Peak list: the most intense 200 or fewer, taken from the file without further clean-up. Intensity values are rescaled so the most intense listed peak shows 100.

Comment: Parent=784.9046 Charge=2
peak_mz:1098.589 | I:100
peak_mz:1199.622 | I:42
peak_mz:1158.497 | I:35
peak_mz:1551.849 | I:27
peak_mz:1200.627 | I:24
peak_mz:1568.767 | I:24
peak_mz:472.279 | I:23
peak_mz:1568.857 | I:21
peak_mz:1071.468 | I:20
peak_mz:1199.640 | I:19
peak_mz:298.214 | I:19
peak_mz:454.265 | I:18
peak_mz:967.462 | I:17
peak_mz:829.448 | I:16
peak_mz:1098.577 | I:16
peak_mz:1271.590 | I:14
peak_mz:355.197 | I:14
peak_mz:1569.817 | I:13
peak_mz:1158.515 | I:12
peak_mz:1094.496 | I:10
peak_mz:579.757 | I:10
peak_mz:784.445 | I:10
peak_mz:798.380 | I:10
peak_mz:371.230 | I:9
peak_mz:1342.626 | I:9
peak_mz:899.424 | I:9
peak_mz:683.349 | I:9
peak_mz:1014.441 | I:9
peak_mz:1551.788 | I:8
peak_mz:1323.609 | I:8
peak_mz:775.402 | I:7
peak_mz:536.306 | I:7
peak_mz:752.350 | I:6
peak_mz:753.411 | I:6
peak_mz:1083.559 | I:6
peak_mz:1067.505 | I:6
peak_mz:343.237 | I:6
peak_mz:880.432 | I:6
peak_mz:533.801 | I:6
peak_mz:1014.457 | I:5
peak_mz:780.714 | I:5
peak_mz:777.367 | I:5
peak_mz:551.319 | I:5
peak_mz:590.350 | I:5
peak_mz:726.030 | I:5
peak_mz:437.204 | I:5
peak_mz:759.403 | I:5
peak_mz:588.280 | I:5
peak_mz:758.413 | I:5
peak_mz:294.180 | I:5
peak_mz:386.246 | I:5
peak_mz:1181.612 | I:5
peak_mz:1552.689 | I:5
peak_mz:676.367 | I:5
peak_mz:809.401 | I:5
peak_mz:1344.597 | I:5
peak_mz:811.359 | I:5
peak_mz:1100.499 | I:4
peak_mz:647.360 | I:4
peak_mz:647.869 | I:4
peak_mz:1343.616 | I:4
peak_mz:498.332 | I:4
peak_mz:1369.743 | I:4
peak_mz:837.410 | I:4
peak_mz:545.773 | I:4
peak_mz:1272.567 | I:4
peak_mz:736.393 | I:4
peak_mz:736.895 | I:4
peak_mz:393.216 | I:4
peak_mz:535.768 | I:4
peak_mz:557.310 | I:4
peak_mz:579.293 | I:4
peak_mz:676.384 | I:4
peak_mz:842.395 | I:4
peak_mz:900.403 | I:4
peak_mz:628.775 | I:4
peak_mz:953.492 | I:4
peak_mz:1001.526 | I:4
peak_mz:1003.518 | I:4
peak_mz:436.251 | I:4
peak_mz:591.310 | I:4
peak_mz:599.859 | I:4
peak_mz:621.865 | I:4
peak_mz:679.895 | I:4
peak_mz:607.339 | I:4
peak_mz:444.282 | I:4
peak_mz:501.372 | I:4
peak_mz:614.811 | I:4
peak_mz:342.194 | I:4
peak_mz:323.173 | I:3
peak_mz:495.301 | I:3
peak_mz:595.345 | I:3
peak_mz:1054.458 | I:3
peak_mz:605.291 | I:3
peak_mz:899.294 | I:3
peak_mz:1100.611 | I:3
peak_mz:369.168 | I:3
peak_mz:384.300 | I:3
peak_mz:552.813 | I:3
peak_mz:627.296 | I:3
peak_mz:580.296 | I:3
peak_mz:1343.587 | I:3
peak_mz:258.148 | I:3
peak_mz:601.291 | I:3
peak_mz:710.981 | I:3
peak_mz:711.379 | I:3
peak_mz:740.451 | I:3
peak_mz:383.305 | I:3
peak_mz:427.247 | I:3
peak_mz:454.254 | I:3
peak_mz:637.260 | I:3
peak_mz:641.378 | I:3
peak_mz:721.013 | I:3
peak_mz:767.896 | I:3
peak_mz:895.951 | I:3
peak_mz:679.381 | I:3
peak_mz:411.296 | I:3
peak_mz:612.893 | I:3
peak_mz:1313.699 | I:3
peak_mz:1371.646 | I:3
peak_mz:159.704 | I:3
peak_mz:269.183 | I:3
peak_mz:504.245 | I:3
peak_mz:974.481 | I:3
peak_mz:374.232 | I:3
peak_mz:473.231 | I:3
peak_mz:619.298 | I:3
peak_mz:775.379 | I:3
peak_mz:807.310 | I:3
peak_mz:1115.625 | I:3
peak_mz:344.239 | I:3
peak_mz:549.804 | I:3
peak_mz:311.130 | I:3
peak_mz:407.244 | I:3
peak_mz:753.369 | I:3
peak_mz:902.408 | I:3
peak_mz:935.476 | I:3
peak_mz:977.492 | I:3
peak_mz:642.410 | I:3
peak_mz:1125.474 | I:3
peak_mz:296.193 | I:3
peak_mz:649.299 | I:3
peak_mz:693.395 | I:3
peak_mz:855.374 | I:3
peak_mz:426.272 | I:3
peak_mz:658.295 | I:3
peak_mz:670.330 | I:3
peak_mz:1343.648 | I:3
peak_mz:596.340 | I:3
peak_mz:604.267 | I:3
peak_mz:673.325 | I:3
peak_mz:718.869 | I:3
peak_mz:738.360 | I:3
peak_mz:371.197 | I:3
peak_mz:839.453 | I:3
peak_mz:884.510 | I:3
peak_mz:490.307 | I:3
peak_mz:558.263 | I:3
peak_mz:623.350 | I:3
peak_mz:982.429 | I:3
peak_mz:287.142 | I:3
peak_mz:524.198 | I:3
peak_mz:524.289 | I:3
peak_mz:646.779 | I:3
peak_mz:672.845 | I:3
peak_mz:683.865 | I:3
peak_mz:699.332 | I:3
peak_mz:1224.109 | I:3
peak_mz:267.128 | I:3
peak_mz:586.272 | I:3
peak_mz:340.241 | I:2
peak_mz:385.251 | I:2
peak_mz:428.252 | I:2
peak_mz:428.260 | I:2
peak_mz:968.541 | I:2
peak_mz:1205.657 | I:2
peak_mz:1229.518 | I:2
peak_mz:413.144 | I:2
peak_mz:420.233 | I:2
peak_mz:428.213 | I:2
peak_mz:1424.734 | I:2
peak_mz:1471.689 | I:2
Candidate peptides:
#1 IIAISGDTDM(+15.99)EIFK [almost certain, 99%]
Modified residues: oxidation on M10; Chemical formula: C69H113N15O24S; Calculated mass: 1567.7804 Da; Error: +9.1 ppm; Explained intensity: 16%; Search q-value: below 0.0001; Precursor neutral mass: 1567.795 Da; Order not fixed by the main ion series: E11-I12, F13-K14
Ion assignments:
y2	294.180
y4	536.306
y5	683.349
y6	798.380
y7	899.424
y8	1014.441
y9	1071.468
y10	1158.497
y10++	579.757
y11	1271.590
y12	1342.626
b3	298.214
b4	411.296
b5	498.332
y9-NH3	1054.458
y11-H2O++	627.296
b8-H2O	753.411
a4	383.305
int(ISG)	258.148

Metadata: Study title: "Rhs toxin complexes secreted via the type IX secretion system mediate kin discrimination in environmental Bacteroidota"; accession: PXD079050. The biological material was derived from Chryseobacterium nematophagum. Sample details: material: culture supernatant (secreted proteins); genotype: wild type; time: overnight culture; extract: TCA precipitation. Peptides were generated by digestion with trypsin. Mass spectrometer: timsTOF HT.